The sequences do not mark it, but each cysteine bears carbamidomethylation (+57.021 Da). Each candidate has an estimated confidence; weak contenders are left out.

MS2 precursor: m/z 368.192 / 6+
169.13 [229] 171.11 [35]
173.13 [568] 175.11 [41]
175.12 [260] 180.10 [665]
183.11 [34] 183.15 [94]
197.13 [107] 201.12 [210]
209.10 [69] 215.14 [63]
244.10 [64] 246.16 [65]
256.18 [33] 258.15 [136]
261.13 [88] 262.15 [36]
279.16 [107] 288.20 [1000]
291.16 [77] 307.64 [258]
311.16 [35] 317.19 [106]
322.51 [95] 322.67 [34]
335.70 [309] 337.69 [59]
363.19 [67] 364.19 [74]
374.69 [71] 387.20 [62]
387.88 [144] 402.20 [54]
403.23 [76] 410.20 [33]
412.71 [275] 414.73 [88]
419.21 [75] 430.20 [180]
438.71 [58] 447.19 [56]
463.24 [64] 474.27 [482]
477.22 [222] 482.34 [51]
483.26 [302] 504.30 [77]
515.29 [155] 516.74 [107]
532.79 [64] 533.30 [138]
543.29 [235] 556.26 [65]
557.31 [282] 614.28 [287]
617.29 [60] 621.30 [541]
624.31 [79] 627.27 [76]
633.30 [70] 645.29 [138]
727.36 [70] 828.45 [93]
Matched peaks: 828.45 = y(7) | 414.73 = y(7)^2 | 483.26 = y(8)^2 +H | 322.51 = y(8)^3 | 532.79 = y(9)^2 +V | 387.88 = y(10)^3 +P | 201.12 = b(2) +SL | 183.11 = b(2)-H2O | 173.13 = a(2)
Suggested sequence: SLEEERTPTPVHYRPHGAK
Assignment confidence: high
Mods: none
Formula: C96H150N30O30
Calculated monoisotopic mass: 2203.1134 Da
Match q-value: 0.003
From protein: Large ribosomal subunit protein bL28m (MRPL28, Q13084)
Protein positions: 31-49
Protein's organism: Homo sapiens
Order not fixed by the main ion series: S1-L2, E3-T9, Y13-K19

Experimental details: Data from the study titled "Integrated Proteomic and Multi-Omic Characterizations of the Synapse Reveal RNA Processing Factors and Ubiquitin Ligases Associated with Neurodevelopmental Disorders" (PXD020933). The study's record names Homo sapiens and Mus musculus. Recorded for this sample: strain: hiPSC-derived induced neurons; material: induced neurons; time: 3 weeks; extract: postsynaptic density fraction. Digested with trypsin. Which instrument and fragmentation? Q Exactive and HCD.